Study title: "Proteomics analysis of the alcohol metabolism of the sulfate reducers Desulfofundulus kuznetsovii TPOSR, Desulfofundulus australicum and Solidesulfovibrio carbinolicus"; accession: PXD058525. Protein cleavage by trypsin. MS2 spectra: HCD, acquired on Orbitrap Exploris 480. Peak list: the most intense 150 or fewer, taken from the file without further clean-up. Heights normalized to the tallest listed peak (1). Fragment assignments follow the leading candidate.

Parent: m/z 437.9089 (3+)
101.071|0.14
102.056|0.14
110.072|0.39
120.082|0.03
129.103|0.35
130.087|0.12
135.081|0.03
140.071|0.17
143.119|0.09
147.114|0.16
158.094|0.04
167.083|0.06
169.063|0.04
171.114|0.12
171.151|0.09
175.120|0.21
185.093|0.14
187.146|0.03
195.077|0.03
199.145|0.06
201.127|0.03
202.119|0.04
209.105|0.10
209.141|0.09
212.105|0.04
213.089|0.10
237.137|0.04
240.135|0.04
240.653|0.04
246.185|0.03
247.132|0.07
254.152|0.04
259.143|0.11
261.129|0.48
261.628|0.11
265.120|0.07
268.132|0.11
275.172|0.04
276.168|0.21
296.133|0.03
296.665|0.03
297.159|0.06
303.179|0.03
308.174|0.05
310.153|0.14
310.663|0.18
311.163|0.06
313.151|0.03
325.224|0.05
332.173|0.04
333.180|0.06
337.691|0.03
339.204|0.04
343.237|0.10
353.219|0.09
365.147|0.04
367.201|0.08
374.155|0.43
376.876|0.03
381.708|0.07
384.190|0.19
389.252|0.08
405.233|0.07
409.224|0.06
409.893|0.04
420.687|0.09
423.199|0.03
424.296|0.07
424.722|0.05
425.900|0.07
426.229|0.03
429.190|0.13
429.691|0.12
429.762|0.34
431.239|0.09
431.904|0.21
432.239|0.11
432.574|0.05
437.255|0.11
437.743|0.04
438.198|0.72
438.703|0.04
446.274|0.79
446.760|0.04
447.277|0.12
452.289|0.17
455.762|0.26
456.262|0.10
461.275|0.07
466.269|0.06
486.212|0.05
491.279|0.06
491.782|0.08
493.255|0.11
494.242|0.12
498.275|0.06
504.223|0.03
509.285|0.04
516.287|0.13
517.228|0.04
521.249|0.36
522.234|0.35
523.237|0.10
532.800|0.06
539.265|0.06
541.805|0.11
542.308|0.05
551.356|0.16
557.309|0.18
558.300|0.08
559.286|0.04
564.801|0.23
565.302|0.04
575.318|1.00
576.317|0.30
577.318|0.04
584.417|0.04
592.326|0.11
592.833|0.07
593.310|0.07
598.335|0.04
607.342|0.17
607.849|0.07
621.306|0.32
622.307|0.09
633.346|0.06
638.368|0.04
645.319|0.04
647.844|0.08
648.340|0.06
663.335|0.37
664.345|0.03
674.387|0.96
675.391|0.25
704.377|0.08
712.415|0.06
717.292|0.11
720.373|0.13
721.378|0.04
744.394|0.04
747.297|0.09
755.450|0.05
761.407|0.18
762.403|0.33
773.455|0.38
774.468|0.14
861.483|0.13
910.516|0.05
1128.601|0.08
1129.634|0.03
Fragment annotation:
175.120  y1
276.168  y2
389.252  y3
446.274  y4
575.318  y5
674.387  y6
773.455  y7
910.516  y8
455.762  y8++
491.279  y9++
541.805  y10++
592.326  y11++
539.265  b5
158.094  y1-NH3
259.143  y2-NH3
557.309  y5-H2O
755.450  y7-H2O
446.760  y8-H2O++
532.800  y10-H2O++
212.105  b2-H2O
213.089  b2-NH3
313.151  b3-H2O
384.190  b4-H2O
521.249  b5-H2O
522.234  b5-NH3
261.129  b5-H2O++
621.306  b6-NH3
310.663  b6-H2O++
720.373  b7-NH3
424.722  b8-H2O++
101.071  a1
202.119  a2
431.904  prec-H2O+++
143.119  internal GL-CO
171.114  internal GL
171.151  internal VV-CO
199.145  internal VV
209.105  internal AH
209.141  internal HV-CO
237.137  internal HV
308.174  internal AHV
310.153  internal TAH
409.224  internal TAHV
102.056  imm(E)
110.072  imm(H)
261.628  b5-H2O++ M+1
311.163  b6-H2O++ M+1
432.239  prec-H2O+++ M+1
432.574  prec-H2O+++ M+2
447.277  y4 M+1
456.262  y8++ M+1
523.237  b5-NH3 M+1
542.308  y10++ M+1
576.317  y5 M+1
577.318  y5 M+2
592.833  y11++ M+1
622.307  b6-NH3 M+1
675.391  y6 M+1
721.378  b7-NH3 M+1
Peptide candidates:
#1 QTTAHVVEGLTR [confident]
Mods: none
Calculated monoisotopic mass: 1310.6943 Da
Error: +8.1 ppm
Bonds covered: 11 of 11